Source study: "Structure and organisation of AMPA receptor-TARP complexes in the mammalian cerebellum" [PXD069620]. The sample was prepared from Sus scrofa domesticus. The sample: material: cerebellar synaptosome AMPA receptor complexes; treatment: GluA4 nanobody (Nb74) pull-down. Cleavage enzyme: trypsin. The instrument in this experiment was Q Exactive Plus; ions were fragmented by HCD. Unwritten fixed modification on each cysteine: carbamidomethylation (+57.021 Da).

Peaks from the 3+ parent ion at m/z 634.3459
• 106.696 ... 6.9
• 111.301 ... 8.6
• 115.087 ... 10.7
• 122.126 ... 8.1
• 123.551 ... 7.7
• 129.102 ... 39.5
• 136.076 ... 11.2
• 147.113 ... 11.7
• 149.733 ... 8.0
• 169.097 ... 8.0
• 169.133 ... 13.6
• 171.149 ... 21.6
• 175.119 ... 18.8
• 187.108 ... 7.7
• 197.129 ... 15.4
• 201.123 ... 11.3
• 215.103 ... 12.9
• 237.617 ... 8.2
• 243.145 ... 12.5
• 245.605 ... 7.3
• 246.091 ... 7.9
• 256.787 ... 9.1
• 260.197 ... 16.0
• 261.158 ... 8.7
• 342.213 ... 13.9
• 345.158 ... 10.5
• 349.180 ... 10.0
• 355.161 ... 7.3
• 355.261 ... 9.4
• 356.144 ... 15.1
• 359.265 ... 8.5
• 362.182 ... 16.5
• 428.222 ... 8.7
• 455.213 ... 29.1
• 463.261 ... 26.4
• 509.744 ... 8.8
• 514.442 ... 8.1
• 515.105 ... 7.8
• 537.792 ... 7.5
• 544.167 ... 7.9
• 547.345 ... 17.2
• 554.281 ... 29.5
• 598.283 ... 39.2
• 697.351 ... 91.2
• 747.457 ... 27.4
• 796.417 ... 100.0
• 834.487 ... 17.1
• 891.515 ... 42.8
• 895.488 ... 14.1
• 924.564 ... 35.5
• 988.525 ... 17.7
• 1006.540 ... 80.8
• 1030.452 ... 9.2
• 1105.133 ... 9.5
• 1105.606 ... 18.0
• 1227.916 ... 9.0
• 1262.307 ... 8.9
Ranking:
1) GGKPEEVVVDGSISSTVLK	very strong, 99%
Modified residues: none
Formula: C82H141N21O30
Backbone bonds with an ion: 12 of 18
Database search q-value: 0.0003
Observed mass: 1900.016 Da
Residues the ladder does not order: G1-K3, P4-E6, I13-S14, S15-T16
Fragment annotation:
• 106.696 ... 6.9 = n/a
• 111.301 ... 8.6 = n/a
• 115.087 ... 10.7 = n/a
• 122.126 ... 8.1 = n/a
• 123.551 ... 7.7 = n/a
• 129.102 ... 39.5 = y1-H2O+
• 136.076 ... 11.2 = n/a
• 147.113 ... 11.7 = y1+
• 149.733 ... 8.0 = n/a
• 169.097 ... 8.0 = n/a
• 169.133 ... 13.6 = n/a
• 171.149 ... 21.6 = n/a
• 175.119 ... 18.8 = n/a
• 187.108 ... 7.7 = internal VD-CO
• 197.129 ... 15.4 = n/a
• 201.123 ... 11.3 = internal SI
• 215.103 ... 12.9 = internal VD
• 237.617 ... 8.2 = n/a
• 243.145 ... 12.5 = b3+
• 245.605 ... 7.3 = n/a
• 246.091 ... 7.9 = n/a
• 256.787 ... 9.1 = n/a
• 260.197 ... 16.0 = y2+
• 261.158 ... 8.7 = n/a
• 342.213 ... 13.9 = n/a
• 345.158 ... 10.5 = n/a
• 349.180 ... 10.0 = b7++
• 355.161 ... 7.3 = n/a
• 355.261 ... 9.4 = n/a
• 356.144 ... 15.1 = internal PEE
• 359.265 ... 8.5 = y3+
• 362.182 ... 16.5 = n/a
• 428.222 ... 8.7 = n/a
• 455.213 ... 29.1 = internal PEEV
• 463.261 ... 26.4 = n/a
• 509.744 ... 8.8 = n/a
• 514.442 ... 8.1 = n/a
• 515.105 ... 7.8 = n/a
• 537.792 ... 7.5 = n/a
• 544.167 ... 7.9 = n/a
• 547.345 ... 17.2 = y5+
• 554.281 ... 29.5 = internal PEEVV
• 598.283 ... 39.2 = b6+
• 697.351 ... 91.2 = b7+
• 747.457 ... 27.4 = y7+
• 796.417 ... 100.0 = b8+
• 834.487 ... 17.1 = y8+
• 891.515 ... 42.8 = y9+
• 895.488 ... 14.1 = b9+
• 924.564 ... 35.5 = n/a
• 988.525 ... 17.7 = y10-H2O+
• 1006.540 ... 80.8 = y10+
• 1030.452 ... 9.2 = n/a
• 1105.133 ... 9.5 = n/a
• 1105.606 ... 18.0 = y11+
• 1227.916 ... 9.0 = n/a
• 1262.307 ... 8.9 = n/a